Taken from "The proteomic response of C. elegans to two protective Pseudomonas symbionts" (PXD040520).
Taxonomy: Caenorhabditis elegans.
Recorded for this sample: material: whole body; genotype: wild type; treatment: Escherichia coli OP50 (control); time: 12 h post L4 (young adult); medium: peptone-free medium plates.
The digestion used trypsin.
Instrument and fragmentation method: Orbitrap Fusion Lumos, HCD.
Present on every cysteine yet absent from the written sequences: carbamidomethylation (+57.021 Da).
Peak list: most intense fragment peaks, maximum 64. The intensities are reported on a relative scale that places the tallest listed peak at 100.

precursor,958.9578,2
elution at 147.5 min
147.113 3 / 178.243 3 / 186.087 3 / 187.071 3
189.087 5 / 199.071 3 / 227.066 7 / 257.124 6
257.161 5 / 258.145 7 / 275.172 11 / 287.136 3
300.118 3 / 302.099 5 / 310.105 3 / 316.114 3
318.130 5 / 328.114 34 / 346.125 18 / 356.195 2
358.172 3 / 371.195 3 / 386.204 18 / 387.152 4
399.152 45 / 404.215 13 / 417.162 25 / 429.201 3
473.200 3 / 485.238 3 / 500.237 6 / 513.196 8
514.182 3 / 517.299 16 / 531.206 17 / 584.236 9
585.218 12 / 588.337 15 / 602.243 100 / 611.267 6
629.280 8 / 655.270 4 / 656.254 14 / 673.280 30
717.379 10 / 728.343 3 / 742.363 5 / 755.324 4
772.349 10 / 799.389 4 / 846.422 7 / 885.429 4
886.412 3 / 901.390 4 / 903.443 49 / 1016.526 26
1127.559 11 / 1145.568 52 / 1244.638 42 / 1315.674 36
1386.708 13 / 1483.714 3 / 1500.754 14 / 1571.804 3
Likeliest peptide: (+42.01)-SDTANAAVEIGEEALEQK
Chance of being right: 99%
PTMs: acetylation on the N-terminus | Elemental formula: C79H129N21O34 | Theoretical neutral mass: 1915.9011 Da | Explained intensity: 93% | From protein: CSD domain-containing protein (cey-2, P91306) | Taxon: Caenorhabditis elegans | Precursor neutral mass: 1915.901 Da | Order not shown by the fragments: S1-T3
Peak assignments: 602.243 = b6, 1145.568 = y10, 903.443 = y8, 399.152 = b4-H2O, 1244.638 = y11, 1315.674 = y12, 328.114 = b3-H2O, 673.280 = b7, 1016.526 = y9, 417.162 = b4, 386.204 = y3-H2O, 346.125 = b3, 531.206 = b5, 517.299 = y4, 588.337 = y5, 656.254 = b7-NH3, 1500.754 = y14, 1386.708 = y13, 404.215 = y3, 585.218 = b6-NH3, 275.172 = y2, 1127.559 = y10-H2O, 717.379 = y6, 772.349 = b8, 584.236 = b6-H2O, 513.196 = b5-H2O, 846.422 = y7, 227.066 = b2-H2O, 258.145 = y2-NH3, 257.124 = ANA internal, 318.130 = a3, 742.363 = y14-NH3^2, 257.161 = y2-H2O, 755.324 = b8-NH3, 901.390 = b9, 655.270 = b7-H2O, 387.152 = GEEA internal, 885.429 = y8-H2O, 287.136 = TAN internal, 186.087 = AN internal, 514.182 = b5-NH3, 429.201 = EIGE internal, 1571.804 = y15, 886.412 = y8-NH3, 316.114 = GEE internal, 358.172 = TANA internal, 371.195 = LEQ internal, 187.071 = GE internal, 147.113 = y1, 356.195 = NAAV internal